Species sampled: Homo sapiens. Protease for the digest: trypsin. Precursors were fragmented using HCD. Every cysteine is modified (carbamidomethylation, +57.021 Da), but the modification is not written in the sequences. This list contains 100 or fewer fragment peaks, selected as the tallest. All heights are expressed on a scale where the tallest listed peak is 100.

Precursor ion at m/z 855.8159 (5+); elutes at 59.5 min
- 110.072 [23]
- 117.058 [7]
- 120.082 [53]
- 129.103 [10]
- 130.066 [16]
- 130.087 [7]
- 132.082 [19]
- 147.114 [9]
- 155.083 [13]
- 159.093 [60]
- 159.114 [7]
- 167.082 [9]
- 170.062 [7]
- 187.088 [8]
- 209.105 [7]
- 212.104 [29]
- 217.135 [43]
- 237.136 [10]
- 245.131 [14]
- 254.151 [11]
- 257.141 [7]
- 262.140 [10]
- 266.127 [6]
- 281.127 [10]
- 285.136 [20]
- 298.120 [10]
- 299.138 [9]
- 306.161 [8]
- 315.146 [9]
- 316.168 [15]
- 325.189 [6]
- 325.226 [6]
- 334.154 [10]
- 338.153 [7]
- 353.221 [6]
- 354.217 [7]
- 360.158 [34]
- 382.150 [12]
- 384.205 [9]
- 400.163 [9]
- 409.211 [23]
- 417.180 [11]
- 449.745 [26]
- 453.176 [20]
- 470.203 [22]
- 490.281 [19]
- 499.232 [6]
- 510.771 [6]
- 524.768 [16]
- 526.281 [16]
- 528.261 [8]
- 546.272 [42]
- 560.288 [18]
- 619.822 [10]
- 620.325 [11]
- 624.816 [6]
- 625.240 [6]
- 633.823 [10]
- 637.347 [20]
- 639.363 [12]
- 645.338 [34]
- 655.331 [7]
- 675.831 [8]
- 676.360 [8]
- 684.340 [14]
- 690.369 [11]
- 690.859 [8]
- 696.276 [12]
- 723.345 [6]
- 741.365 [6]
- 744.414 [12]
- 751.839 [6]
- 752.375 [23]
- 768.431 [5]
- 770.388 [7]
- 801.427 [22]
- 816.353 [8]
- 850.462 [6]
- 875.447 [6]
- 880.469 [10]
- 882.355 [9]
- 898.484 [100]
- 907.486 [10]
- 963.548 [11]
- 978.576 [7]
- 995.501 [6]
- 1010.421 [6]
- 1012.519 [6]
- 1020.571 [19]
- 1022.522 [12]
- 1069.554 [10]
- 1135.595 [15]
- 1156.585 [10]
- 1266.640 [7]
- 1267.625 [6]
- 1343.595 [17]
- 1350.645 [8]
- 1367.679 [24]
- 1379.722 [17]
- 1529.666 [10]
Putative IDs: {"VSFWQWAHEDGWPFDGPGGILGHAFLPNSGNPGVVHFDK": "strong"}
Calculated monoisotopic mass: 4274.0187 Da
Explained intensity: 67%
Backbone bonds with an ion: 14 of 38
Protein: Matrix metalloproteinase-26 (MMP26, Q9NRE1)
Measured neutral mass: 4274.043 Da
Residues whose order the peaks leave open: V1-G11, P13-L26, P27-N28
Fragment ions:
- 110.072: immonium H
- 120.082: immonium F
- 129.103: y1-H2O
- 130.087: y1-NH3
- 147.114: y1
- 155.083: internal GP
- 159.093: immonium W
- 159.114: a2
- 209.105: internal AH
- 212.104: internal PN
- 217.135: internal PF-CO
- 237.136: internal VH
- 245.131: internal PF
- 254.151: internal PGV
- 257.141: internal HF-CO
- 262.140: y2
- 266.127: internal GHA
- 281.127: internal PNS-H2O
- 285.136: internal HF
- 299.138: internal PNS
- 315.146: internal WQ
- 316.168: b3-H2O
- 325.189: internal LPN
- 353.221: internal PGVV
- 360.158: internal PFD
- 384.205: internal VHF
- 400.163: internal HFD
- 409.211: y3
- 417.180: internal PFDG
- 449.745: y8^2
- 453.176: internal AHED
- 470.203: internal PNSGN
- 490.281: internal PGVVH
- 499.232: internal VHFD
- 526.281: y10-H2O^2
- 528.261: y4-H2O
- 546.272: y4
- 637.347: internal PGVVHF
- 645.338: y5
- 675.831: y13-NH3^2
- 684.340: y13^2
- 744.414: y6
- 801.427: y7
- 880.469: y8-H2O
- 898.484: y8
- 995.501: y9-NH3
- 1012.519: y9
- 1069.554: y10
- 1156.585: y11
- 1343.595: b11
- 1350.645: y13-NH3
- 1367.679: y13
- 1529.666: b12